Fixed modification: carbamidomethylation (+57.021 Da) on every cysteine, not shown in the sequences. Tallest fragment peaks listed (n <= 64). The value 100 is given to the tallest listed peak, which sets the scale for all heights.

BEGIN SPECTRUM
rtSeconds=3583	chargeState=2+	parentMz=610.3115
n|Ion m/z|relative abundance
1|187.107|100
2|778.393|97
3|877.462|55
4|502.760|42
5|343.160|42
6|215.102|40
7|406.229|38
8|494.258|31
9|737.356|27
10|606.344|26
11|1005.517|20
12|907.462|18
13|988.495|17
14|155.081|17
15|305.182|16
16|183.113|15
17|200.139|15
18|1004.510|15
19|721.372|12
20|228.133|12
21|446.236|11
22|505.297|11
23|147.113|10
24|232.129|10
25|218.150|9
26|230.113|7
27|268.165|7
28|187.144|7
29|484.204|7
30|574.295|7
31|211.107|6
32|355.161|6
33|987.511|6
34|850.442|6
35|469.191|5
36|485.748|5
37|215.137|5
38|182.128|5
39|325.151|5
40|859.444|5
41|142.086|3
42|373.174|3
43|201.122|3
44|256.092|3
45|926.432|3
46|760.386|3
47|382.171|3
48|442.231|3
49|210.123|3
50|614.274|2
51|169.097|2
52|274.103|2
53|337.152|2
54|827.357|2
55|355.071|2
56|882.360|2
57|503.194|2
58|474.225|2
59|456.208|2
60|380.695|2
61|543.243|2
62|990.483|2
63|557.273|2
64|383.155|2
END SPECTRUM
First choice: DVQVGDTVTSAK
Probability correct: 99%
Chemical formula: C50H86N14O21 | Mass error: -0.6 ppm | Explained intensity: 69% | Bond coverage: 10 of 11 | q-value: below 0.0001 | Protein: Elongation factor 4 (lepA, P60930) | Residues: 269-280 | Measured neutral mass: 1218.608 Da | Stretches of unproven order: D1-V2
Marked peaks: a2 (187.11) | y8 (778.39) | y9 (877.46) | b3 (343.16) | b2 (215.10) | y4 (406.23) | y10-H2O^2+ (494.26) | y6 (606.34) | y10 (1005.52) | y10-NH3 (988.50) | y3 (305.18) | y2-H2O (200.14) | y7 (721.37) | internal VQ (228.13) | y5 (505.30) | y1 (147.11) | y2 (218.15) | y10-H2O (987.51) | b3-H2O (325.15) | y9-H2O (859.44) | internal VGDT (373.17) | y2-NH3 (201.12) | internal GDT-H2O (256.09) | y8-H2O (760.39) | b4 (442.23) | b6 (614.27) | internal GDT (274.10) | y8-H2O^2+ (380.70)
Further peaks fit a co-eluting peptide: LTPGIYQGGNAK, 2+, precursor 609.83. Ions: b2 (215.14) | y5 (446.24) | y6 (574.30) | y7 (737.36) | y8 (850.44) | y9 (907.46) | y10 (1004.51)

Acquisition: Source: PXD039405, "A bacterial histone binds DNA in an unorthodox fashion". Recorded for this sample: organism: Bdellovibrio bacteriovorus; material: cells; extract: whole cell extract; method: Q Exactive, HCD, 120 min gradient. Proteins were digested with trypsin. For these spectra the fragmentation method was HCD.